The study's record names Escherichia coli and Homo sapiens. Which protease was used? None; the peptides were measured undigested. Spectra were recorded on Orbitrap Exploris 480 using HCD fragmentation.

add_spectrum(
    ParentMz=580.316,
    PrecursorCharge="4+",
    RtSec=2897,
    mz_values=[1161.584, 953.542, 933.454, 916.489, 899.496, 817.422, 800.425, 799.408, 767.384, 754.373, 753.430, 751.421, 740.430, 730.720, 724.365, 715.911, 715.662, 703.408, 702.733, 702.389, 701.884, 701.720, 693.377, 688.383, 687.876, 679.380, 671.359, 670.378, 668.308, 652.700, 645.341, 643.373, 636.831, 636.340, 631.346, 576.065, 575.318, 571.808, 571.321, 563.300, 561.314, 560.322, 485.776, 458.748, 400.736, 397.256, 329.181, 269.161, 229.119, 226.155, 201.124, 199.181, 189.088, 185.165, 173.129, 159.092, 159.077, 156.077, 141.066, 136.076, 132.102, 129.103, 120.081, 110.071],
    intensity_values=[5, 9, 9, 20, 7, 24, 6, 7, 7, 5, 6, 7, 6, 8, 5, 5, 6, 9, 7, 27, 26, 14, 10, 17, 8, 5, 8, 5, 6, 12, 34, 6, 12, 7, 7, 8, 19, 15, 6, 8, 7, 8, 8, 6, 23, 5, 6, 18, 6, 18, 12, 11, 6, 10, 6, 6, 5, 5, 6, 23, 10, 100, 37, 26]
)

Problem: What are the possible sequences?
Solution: KPKISKESEDFIVEQYKHL
P(correct): 0.99

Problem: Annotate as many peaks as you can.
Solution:
| m/z | ion |
|---|---|
| 110.071 | imm(H) |
| 120.081 | imm(F) |
| 132.102 | y(1) |
| 136.076 | imm(Y) |
| 173.129 | int(IS-28) |
| 201.124 | int(IS) |
| 226.155 | b(2) |
| 229.119 | int(VE) |
| 269.161 | y(2) |
| 397.256 | y(3) |
| 458.748 | y(7)^2 |
| 560.322 | y(4) |
| 571.808 | b(10)^2 |
| 576.065 | parent-17^4 |
| 636.340 | b(11)-18^2 |
| 636.831 | b(11)-17^2 |
| 645.341 | b(11)^2 |
| 671.359 | y(5)-17 |
| 688.383 | y(5) |
| 701.884 | b(12)^2 |
| 702.389 | b(12)^2 isotope |
| 730.720 | y(18)^3 |
| 751.421 | b(13)^2 |
| 754.373 | y(12)^2 |
| 799.408 | y(6)-18 |
| 817.422 | y(6) |
| 916.489 | y(7) |